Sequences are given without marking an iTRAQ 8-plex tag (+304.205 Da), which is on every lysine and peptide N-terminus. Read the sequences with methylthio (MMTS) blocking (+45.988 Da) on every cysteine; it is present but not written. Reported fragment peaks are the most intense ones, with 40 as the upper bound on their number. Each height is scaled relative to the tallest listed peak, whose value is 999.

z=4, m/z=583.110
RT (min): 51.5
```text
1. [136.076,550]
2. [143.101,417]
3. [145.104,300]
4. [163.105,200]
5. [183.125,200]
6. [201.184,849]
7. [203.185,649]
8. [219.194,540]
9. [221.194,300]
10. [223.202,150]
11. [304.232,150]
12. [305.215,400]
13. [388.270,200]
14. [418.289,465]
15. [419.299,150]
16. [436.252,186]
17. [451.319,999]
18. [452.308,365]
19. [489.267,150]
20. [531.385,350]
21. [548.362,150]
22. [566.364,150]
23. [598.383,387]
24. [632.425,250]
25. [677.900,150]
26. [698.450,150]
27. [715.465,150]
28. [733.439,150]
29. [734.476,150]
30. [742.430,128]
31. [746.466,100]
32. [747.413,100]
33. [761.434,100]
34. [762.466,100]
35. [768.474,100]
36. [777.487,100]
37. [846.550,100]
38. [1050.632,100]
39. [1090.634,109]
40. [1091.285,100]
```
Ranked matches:
1) ILTTIEDLDQKK, very strong, 99%
Modifications: only the fixed ones
Elemental formula: C83[13C]21H181N24[15N]3O31
Calculated monoisotopic mass: 2328.4032 Da
Bond coverage: 7 of 11
Precursor neutral mass: 2328.411 Da
Labelled peaks: 451.32 y1; 418.29 b1; 531.39 b2; 632.43 b3; 677.90 y6++; 715.47 b4-H2O; 733.44 y7-H2O++; 742.43 y7++; 1090.63 b7; 846.55 b5

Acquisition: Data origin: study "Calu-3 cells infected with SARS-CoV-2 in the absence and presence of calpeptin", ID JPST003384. The sample is from Homo sapiens. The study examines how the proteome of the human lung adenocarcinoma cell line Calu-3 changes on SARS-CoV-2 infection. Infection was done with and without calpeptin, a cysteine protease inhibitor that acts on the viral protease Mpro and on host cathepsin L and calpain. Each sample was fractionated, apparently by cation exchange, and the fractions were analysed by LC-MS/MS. Recorded for this sample: strain: Calu-3; material: cells. The proteins were cleaved with trypsin. The data come from TripleTOF 5600.